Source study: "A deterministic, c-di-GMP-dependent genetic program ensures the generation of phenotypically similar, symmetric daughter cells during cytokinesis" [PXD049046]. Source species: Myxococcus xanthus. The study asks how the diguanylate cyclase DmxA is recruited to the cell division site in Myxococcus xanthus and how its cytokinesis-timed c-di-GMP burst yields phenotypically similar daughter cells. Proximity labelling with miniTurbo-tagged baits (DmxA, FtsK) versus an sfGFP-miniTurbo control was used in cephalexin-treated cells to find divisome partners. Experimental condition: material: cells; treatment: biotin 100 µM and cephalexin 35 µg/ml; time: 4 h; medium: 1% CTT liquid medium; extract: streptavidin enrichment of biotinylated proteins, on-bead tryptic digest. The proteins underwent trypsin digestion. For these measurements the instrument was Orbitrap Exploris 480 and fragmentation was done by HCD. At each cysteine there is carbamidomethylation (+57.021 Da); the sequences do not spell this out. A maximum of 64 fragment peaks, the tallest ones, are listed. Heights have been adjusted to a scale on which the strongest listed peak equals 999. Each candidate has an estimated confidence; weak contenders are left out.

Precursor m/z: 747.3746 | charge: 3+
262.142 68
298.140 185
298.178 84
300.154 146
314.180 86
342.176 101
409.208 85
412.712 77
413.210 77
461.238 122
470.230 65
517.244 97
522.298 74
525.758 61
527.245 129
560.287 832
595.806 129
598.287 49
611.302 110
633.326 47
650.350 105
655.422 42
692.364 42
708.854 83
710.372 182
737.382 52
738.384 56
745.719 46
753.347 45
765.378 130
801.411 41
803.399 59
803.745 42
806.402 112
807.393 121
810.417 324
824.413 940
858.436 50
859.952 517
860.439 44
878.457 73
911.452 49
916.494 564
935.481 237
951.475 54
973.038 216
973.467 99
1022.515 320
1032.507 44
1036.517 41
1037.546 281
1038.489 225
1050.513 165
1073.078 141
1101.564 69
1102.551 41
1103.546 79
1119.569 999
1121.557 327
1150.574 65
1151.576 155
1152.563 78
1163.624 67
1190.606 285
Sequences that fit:
* SPLPSEVNPEAPSGLDQLFDK - confident
Calculated monoisotopic mass: 2239.1008 Da
Precursor mass error: +0.5 ppm
Intensity explained: 59%
Bond coverage: 13 of 20
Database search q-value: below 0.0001
Neutral mass: 2239.102 Da
Stretches of unproven order: S1-L3, P4-E6, P9-E10, Q17-L18, D20-K21
Ion assignments:
262.142 68 y2+
298.140 185 internal PEA
298.178 84 b3+
300.154 146 none
314.180 86 none
342.176 101 none
409.208 85 y3+
412.712 77 none
413.210 77 none
461.238 122 none
470.230 65 none
517.244 97 none
522.298 74 none
525.758 61 none
527.245 129 internal PSEVN
560.287 832 y10++
595.806 129 y11++
598.287 49 internal PSGLDQ
611.302 110 b6+
633.326 47 y5-NH3+
650.350 105 y5+
655.422 42 none
692.364 42 b7-H2O+
708.854 83 y13++
710.372 182 b7+
737.382 52 none
738.384 56 none
745.719 46 none
753.347 45 none
765.378 130 y6+
801.411 41 none
803.399 59 none
803.745 42 none
806.402 112 b8-H2O+
807.393 121 b8-NH3+
810.417 324 none
824.413 940 b8+
858.436 50 none
859.952 517 none
860.439 44 none
878.457 73 y7+
911.452 49 none
916.494 564 none
935.481 237 y8+
951.475 54 none
973.038 216 none
973.467 99 none
1022.515 320 y9+
1032.507 44 b10-H2O+
1036.517 41 none
1037.546 281 none
1038.489 225 none
1050.513 165 b10+
1073.078 141 none
1101.564 69 y10-H2O+
1102.551 41 y10-NH3+
1103.546 79 b11-H2O+
1119.569 999 y10+
1121.557 327 b11+
1150.574 65 none
1151.576 155 none
1152.563 78 none
1163.624 67 none
1190.606 285 y11+